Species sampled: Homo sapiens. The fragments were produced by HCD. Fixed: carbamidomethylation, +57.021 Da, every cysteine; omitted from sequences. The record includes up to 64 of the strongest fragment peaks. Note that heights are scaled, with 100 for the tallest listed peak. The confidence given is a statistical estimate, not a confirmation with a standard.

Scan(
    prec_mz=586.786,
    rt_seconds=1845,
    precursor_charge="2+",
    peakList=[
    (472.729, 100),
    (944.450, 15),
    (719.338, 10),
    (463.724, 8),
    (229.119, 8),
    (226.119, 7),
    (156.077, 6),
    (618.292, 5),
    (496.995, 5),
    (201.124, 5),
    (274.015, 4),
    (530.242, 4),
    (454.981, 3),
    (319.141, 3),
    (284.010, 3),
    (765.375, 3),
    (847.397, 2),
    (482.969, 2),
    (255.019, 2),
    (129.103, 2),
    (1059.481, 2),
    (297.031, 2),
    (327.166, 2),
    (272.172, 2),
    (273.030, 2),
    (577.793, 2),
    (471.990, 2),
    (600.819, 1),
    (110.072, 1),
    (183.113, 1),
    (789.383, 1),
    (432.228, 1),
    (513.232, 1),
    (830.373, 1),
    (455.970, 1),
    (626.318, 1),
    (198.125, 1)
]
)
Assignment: IDPQTGEIYH
Confidence: 0.99
PTMs: none; Chemical formula: C52H77N13O18; Monoisotopic mass: 1171.5510 Da; Explained intensity: 83%; Backbone bonds with an ion: 8 of 9; Order not fixed by the main ion series: G6-E7
Peak assignments: imm(H) = 110.072; y1 = 156.077; int(PQ-CO) = 198.125; a2 = 201.124; int(PQ) = 226.119; b2 = 229.119; y2 = 319.141; int(PQT) = 327.166; y3 = 432.228; y8-H2O++ = 463.724; y8++ = 472.729; int(PQTGE) = 513.232; y9++ = 530.242; y5 = 618.292; int(PQTGEI) = 626.318; y6 = 719.338; y7-NH3 = 830.373; y7 = 847.397; y8 = 944.450; y9 = 1059.481